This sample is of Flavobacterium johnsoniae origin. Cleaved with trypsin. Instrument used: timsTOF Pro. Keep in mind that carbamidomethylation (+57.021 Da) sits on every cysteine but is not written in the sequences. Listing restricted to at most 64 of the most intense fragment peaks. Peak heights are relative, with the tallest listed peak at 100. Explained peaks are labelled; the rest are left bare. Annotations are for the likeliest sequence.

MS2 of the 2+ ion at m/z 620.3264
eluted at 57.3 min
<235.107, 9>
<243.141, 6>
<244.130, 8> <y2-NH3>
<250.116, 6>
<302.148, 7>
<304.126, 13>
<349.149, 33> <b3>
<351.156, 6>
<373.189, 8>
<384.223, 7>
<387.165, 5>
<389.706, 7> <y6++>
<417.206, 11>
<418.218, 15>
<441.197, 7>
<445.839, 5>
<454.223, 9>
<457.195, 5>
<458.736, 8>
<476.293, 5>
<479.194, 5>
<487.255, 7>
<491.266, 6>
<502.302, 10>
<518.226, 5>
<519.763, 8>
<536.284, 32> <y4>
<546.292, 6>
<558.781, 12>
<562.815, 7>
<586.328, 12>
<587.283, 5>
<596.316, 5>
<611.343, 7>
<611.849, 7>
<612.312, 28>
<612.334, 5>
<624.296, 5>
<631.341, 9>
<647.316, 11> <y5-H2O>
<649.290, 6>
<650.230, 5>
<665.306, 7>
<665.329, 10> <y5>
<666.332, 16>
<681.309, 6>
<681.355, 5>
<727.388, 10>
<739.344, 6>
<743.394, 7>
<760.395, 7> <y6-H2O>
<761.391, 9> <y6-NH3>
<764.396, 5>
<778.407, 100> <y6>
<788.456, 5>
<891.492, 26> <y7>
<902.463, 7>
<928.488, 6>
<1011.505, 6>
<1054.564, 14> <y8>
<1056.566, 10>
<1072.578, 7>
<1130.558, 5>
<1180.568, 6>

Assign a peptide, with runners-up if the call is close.
ANYILEFQNK
Confidence in the match: 0.99